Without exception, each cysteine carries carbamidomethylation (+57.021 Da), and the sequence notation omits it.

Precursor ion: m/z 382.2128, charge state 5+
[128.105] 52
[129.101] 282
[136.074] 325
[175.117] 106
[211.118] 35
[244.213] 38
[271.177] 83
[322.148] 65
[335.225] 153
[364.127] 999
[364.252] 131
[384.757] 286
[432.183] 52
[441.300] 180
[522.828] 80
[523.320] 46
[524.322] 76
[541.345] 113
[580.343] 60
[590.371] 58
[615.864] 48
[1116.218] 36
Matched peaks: 175.117 y1, 541.345 y4, 271.177 y4++, 335.225 y5++, 384.757 y6++, 441.300 y7++, 522.828 y8++, 580.343 y9++, 615.864 y10++, 432.183 b8++, 524.322 y4-NH3, 136.074 Imm-Y
What it could be:
1. CM[Oxidation]LKGAADYLVKPLRR, probability 99%
PTMs: oxidation on M2
Formula: C83H143N25O22S2
Theoretical neutral mass: 1906.0281 Da
Intensity explained: 47%
Order not shown by the fragments: C1-A6, P13-R15

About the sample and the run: In terms of species, the sample is from Arabidopsis thaliana. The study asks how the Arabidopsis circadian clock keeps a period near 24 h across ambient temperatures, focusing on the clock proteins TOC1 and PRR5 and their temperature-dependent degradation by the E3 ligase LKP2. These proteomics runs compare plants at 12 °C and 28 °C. Protease: trypsin. The instrument in this experiment was Orbitrap Exploris 480; ions were fragmented by HCD.